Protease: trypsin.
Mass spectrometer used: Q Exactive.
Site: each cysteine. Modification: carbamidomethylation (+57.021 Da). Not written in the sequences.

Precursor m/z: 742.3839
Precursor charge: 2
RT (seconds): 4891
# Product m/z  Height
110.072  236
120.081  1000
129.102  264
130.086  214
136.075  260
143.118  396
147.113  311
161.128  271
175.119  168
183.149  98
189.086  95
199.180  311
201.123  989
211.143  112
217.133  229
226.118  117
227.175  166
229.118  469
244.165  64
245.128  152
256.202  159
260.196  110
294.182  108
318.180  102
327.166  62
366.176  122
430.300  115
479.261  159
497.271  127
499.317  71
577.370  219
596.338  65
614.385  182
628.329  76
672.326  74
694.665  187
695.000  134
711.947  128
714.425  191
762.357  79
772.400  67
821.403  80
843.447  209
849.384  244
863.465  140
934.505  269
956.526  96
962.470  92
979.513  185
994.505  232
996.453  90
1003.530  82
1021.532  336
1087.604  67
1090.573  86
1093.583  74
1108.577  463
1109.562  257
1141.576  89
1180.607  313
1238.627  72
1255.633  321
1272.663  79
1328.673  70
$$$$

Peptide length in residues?
It has 13 residues.

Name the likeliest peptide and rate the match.
DLFSSGYHFGLIK
Confidence in the match: 99%
Alternatives: none in contention

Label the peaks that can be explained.
y1 at 147.11; y2 at 260.20; y4 at 430.30; y5 at 577.37; y6 at 714.43; y8 at 934.51; y9 at 1021.53; y10 at 1108.58; y11 at 1255.63; y11²⁺ at 628.33; b2 at 229.12; y1-H2O at 129.10; y1-NH3 at 130.09; y9-H2O at 1003.53; y10-H2O at 1090.57; y11-NH3 at 1238.63; a2 at 201.12; internal LI-CO at 199.18; internal LI at 227.18; internal FGL at 318.18; immonium H at 110.07; immonium F at 120.08; immonium Y at 136.08